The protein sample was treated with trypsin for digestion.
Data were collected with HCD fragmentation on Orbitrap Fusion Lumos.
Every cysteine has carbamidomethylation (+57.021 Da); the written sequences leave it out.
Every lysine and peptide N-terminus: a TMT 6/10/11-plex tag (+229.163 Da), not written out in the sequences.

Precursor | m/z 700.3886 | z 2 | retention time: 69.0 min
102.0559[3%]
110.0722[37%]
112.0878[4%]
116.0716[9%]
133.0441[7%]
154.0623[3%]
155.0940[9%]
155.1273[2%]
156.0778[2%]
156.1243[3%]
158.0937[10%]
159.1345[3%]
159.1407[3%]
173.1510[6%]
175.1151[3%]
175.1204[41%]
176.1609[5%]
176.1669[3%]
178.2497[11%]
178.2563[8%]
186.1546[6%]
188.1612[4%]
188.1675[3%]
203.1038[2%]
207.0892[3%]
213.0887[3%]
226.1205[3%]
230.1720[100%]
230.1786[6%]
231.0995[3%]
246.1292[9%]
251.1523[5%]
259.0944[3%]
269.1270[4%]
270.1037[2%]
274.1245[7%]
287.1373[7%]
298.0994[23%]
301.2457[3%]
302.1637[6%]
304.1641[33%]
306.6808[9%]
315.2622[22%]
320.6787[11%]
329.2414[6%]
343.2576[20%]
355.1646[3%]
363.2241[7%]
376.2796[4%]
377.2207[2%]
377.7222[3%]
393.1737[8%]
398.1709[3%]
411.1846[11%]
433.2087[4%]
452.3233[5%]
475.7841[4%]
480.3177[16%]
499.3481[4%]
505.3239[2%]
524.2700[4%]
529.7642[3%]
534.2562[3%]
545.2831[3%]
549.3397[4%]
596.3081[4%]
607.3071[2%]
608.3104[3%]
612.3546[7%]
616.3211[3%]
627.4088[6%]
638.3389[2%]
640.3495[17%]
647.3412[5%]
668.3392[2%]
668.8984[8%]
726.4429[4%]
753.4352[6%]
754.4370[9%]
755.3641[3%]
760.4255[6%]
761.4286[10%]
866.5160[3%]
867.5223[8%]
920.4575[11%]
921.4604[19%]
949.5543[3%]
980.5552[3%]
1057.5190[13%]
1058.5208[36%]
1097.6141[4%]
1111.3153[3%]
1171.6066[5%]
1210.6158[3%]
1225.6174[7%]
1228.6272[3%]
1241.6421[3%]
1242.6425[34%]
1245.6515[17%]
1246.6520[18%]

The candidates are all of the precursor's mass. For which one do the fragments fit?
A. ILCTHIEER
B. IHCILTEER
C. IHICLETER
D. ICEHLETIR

B, peptide IHCILTEER. How many b and y ions does each candidate match? 5 for A, 14 for B, 11 for C and 3 for D.

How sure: very strong
Interpreted peaks: 102.06: imm. E, 110.07: imm. H, 112.09: imm. R-NH3, 133.04: imm. C(cam), 158.09: y1-NH3, 175.12: y1, 230.17: intact tag, 287.14: y2-NH3, 304.16: y2, 315.26: a1, 343.26: b1, 377.22: b4++, 411.18: int HCI, 433.21: y3, 452.32: a2, 480.32: b2, 524.27: int HCIL, 534.26: y4, 612.35: a3, 640.35: b3, 647.34: y5, 753.44: b4, 760.43: y6, 866.52: b5, 920.46: y7, 949.55: b6-H2O, 1057.52: y8